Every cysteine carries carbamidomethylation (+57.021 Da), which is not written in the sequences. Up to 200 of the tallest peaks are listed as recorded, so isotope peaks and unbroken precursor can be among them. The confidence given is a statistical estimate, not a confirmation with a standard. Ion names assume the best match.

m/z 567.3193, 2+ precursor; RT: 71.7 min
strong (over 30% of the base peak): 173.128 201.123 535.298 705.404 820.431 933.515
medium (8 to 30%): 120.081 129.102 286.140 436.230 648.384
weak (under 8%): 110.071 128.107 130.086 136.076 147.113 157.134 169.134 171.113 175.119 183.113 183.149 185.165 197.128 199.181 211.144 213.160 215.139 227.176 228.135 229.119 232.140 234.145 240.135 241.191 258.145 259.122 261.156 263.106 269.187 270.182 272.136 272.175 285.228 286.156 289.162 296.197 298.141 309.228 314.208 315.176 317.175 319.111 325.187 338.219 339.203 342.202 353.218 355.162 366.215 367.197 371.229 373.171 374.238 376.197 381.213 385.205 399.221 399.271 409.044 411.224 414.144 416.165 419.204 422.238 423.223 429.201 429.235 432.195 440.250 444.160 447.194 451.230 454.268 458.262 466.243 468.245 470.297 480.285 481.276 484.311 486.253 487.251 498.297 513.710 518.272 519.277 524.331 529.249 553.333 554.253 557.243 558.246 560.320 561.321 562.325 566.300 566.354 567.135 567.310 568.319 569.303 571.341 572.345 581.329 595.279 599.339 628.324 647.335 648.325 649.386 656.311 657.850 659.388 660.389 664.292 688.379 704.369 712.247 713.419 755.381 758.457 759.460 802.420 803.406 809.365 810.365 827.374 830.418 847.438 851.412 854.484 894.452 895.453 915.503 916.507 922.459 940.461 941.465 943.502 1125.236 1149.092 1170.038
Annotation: 120.081 = imm. F; 171.113 = internal GL; 173.128 = a2; 175.119 = y1; 183.113 = b2-18; 185.165 = internal LV-28; 199.181 = internal LL-28; 201.123 = b2; 213.160 = internal LV; 227.176 = internal LL; 229.119 = internal LD; 232.140 = y2; 270.182 = internal GLV; 272.136 = y3-17; 286.140 = internal LDG; 289.162 = y3; 296.197 = b3-18; 314.208 = b3; 342.202 = internal LLD; 385.205 = internal DGLV; 399.221 = internal LLDG; 411.224 = b4-18; 419.204 = y4-17; 429.235 = b4; 436.230 = y4; 458.262 = a5; 468.245 = b5-18; 486.253 = b5; 518.272 = y5-17; 519.277 = y5-17 isotope; 535.298 = y5; 581.329 = b6-18; 599.339 = b6; 648.384 = y6; 649.386 = y6 isotope; 688.379 = y7-17; 705.404 = y7; 802.420 = y8-18; 803.406 = y8-17; 820.431 = y8; 915.503 = y9-18; 916.507 = y9-18 isotope; 933.515 = y9
Best hit: SLLDGLVFGGR
Reliability: 0.99
PTMs: none
Error: -0.0 ppm
Bond coverage: 9 of 10
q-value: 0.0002
Residues whose order the peaks leave open: S1-L2

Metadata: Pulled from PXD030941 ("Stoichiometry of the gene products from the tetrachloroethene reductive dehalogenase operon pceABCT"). The digest was prepared with trypsin. Instrument for these spectra: Orbitrap Exploris 480.